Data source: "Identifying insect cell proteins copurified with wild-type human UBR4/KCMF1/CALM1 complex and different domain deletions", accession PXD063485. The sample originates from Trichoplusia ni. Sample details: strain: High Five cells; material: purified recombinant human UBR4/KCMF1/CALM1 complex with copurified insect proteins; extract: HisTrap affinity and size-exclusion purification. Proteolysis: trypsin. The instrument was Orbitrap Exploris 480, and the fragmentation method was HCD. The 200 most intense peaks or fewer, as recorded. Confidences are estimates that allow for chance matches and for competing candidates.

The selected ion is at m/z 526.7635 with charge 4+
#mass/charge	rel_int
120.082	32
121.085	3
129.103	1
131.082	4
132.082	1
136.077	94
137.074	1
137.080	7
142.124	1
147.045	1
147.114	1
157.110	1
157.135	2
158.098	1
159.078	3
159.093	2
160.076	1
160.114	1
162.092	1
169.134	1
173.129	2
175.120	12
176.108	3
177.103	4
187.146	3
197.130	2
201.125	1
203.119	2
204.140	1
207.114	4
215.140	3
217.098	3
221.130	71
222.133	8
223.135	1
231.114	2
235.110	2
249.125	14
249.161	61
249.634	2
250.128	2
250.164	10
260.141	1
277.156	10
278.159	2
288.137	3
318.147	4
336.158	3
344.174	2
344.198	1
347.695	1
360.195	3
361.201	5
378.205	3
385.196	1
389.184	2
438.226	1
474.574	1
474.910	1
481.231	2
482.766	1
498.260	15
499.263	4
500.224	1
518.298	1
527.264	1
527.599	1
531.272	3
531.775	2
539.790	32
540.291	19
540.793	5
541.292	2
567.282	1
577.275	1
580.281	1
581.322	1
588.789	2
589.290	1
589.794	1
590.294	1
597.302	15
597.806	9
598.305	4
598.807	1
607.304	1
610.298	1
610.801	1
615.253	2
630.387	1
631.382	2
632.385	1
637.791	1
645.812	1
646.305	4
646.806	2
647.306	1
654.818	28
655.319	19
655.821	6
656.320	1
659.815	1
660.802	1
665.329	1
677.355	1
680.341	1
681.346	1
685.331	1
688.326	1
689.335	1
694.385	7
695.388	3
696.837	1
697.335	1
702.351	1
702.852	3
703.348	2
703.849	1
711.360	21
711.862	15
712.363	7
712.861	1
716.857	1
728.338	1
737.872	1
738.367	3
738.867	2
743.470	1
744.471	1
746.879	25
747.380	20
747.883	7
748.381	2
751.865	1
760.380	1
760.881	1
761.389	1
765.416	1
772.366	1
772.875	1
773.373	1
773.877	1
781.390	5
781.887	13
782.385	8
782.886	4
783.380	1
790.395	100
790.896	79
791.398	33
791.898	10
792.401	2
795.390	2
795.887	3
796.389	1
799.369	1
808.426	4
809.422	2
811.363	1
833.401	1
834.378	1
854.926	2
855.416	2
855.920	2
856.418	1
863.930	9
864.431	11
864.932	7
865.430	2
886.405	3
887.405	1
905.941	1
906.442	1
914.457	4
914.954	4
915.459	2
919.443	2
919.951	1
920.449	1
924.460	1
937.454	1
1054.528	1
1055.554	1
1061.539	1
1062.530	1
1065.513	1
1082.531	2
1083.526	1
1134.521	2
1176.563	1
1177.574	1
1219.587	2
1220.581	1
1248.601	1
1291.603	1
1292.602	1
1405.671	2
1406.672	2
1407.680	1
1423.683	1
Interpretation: YITFSAIDDNRNPVHWR (confident, 99%)
Mods: none | Formula: C95H138N28O27 | Error: -1.8 ppm | Intensity explained: 91% | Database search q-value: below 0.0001 | Protein's organism: Trichoplusia ni | Precursor neutral mass: 2103.025 Da
Annotation: 790.40 [y_13^2]; 136.08 [imm(Y)]; 790.90 [y_13^2 isotope]; 221.13 [TF-CO internal]; 249.16 [a_2]; 791.40 [y_13^2 2nd isotope]; 539.79 [y_8^2]; 120.08 [imm(F)]; 654.82 [y_10^2]; 746.88 [y_12^2]; 711.36 [y_11^2]; 747.38 [y_12^2 isotope]; 655.32 [y_10^2 isotope]; 540.29 [y_8^2 isotope]; 597.30 [y_9^2]; 711.86 [y_11^2 isotope]; 498.26 [y_3]; 249.13 [TF internal]; 781.89 [y_13-NH3^2]; 175.12 [y_1]; 864.43 [y_14^2 isotope]; 791.90 [y_13^2 3rd isotope]; 277.16 [b_2]; 250.16 [a_2 isotope]; 863.93 [y_14^2]; 597.81 [y_9^2 isotope]; 222.13 [TF-CO internal isotope]; 782.39 [y_13-NH3^2 isotope]; 864.93 [y_14^2 2nd isotope]; 712.36 [y_11^2 2nd isotope]; 137.08 [imm(Y) isotope]; 694.39 [y_5]; 747.88 [y_12^2 2nd isotope]; 655.82 [y_10^2 2nd isotope]; 540.79 [y_8^2 2nd isotope]; 361.20 [y_2]; 781.39 [y_13-H2O^2]; 646.31 [y_10-NH3^2]; 207.11 [FS-CO internal]; 318.15 [TFS-H2O internal]; 131.08 [SA-CO internal]; 914.46 [y_15^2]; 782.89 [y_13-NH3^2 2nd isotope]; 598.31 [y_9^2 2nd isotope]; 914.95 [y_15^2 isotope]; 808.43 [y_6]; 499.26 [y_3 isotope]; 336.16 [TFS internal]; 360.20 [y_8^3]; 738.37 [y_12-NH3^2]; 217.10 [FS-H2O internal]; 121.09 [imm(F) isotope]; 702.85 [y_11-NH3^2]; 795.89 [b_14-NH3^2 isotope]; 187.15 [IT-CO internal]; 215.14 [IT internal]; 695.39 [y_5 isotope]; 378.21 [b_3]; 531.27 [y_8-NH3^2]; 159.08 [SA internal]; 703.35 [y_11-NH3^2 isotope]; 481.23 [y_3-NH3]; 915.46 [y_15^2 2nd isotope]; 235.11 [FS internal]; 795.39 [b_14-NH3^2]; 646.81 [y_10-NH3^2 isotope]; 344.17 [y_2-NH3]; 531.78 [y_8-NH3^2 isotope]; 855.92 [y_14-NH3^2 isotope]; 278.16 [b_2 isotope]; 231.11 [TF-H2O internal]; 865.43 [y_14^2 3rd isotope]; 809.42 [y_6 isotope]; 588.79 [y_9-NH3^2]; 249.63 [y_3^2]; 250.13 [TF internal isotope]; 738.87 [y_12-NH3^2 isotope]; 748.38 [y_12^2 3rd isotope]; 855.42 [y_14-NH3^2]; 159.09 [imm(W)]; 541.29 [y_8^2 3rd isotope]; 197.13 [PV internal]; 854.93 [y_14-H2O^2]; 169.13 [PV-CO internal]; 656.32 [y_10^2 3rd isotope]; 645.81 [y_10-H2O^2]; 697.34 [b_12-H2O^2 isotope]; 474.57 [y_11^3]; 385.20 [NRN internal]; 696.84 [b_12-H2O^2]; 482.77 [y_7^2]; 647.31 [y_10-NH3^2 2nd isotope]; 1061.54 [y_8-NH3]; 796.39 [b_14-NH3^2 2nd isotope]; 703.85 [y_11-NH3^2 2nd isotope]; 712.86 [y_11^2 3rd isotope]; 856.42 [y_14-NH3^2 2nd isotope]; 702.35 [y_11-H2O^2]; 589.79 [y_9-NH3^2 2nd isotope]; 737.87 [y_12-H2O^2]; 589.29 [y_9-NH3^2 isotope]; 474.91 [y_11^3 isotope]; 598.81 [y_9^2 3rd isotope]; 906.44 [y_15-NH3^2 isotope]; 905.94 [y_15-NH3^2]; 1291.60 [y_10-NH3]; 1177.57 [y_9-NH3 isotope]; 157.11 [y_1-H2O]; 1292.60 [y_10-NH3 isotope]; 783.38 [y_13-NH3^2 3rd isotope]; 1176.56 [y_9-NH3]; 500.22 [DNRN internal]; 223.14 [TF-CO internal 2nd isotope]; 590.29 [y_9-NH3^2 3rd isotope]; 665.33 [b_6-H2O]; 347.70 [y_5^2]; 677.36 [y_5-NH3]